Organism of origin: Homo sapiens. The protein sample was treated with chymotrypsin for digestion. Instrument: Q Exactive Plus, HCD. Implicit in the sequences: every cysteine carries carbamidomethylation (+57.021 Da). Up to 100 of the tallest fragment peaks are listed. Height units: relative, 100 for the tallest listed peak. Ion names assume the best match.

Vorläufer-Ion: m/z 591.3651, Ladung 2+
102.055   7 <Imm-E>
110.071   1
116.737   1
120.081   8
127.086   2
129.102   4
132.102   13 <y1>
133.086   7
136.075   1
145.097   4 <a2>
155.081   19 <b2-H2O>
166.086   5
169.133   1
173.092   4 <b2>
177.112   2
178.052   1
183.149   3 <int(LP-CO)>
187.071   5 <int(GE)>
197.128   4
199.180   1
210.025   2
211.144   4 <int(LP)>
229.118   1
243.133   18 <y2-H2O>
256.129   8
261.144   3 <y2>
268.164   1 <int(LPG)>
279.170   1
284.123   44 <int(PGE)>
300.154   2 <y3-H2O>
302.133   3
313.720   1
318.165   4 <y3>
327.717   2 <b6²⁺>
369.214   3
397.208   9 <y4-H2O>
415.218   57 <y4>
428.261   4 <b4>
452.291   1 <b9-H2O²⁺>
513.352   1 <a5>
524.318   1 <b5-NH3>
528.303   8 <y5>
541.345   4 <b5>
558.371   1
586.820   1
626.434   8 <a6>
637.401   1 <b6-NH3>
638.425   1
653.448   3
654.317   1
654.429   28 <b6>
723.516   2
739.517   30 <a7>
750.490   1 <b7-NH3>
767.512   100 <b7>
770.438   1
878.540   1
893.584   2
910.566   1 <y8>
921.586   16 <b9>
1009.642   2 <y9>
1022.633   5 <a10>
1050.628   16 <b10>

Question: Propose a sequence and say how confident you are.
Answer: TAVRLLLPGEL
Conf.: 99%

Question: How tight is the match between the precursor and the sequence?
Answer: We calculate m/z 591.3663, so the error is -2.0 ppm.